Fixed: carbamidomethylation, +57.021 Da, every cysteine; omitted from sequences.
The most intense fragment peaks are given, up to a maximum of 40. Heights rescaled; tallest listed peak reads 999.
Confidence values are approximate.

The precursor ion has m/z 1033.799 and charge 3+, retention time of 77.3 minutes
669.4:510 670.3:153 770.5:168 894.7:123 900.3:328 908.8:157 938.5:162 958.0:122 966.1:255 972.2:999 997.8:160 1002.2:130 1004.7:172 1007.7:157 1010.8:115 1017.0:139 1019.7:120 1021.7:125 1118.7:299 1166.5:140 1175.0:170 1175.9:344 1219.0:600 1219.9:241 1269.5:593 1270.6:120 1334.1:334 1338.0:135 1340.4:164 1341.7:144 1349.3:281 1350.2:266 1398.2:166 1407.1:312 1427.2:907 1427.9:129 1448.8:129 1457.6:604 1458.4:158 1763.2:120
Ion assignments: 1007.7 [y8], 1338.0 [y11 +SKD], 669.4 [y11²⁺], 770.5 [y13²⁺ +SN[Deamidated]], 1175.0 [y19²⁺], 1219.0 [y20²⁺ +S], 1269.5 [y21²⁺ +T], 1349.3 [y22²⁺ +C], 1407.1 [y23²⁺ +D], 938.5 [y23³⁺], 1457.6 [y24²⁺ +T], 972.2 [y24³⁺]
Rank 1: SVTDCTSNFCLFQSN[Deamidated]SKDLLFRDDTK (80%)
Neutral mass: 3098.375 Da

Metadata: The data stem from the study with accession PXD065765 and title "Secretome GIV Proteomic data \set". Derived from Grouper iridovirus. Grouper kidney cells infected with GIV (MOI 0.1, 24 h); supernatant filtered through 0.1 µm, concentrated on 3 kDa centrifugal filters, trypsin digested; label-free LC-MS/MS on LTQ Orbitrap Velos. Digestion enzyme: trypsin. Precursors were fragmented using CID; instrument: LTQ Orbitrap Velos. Expect fragment mass errors of up to 0.5 m/z.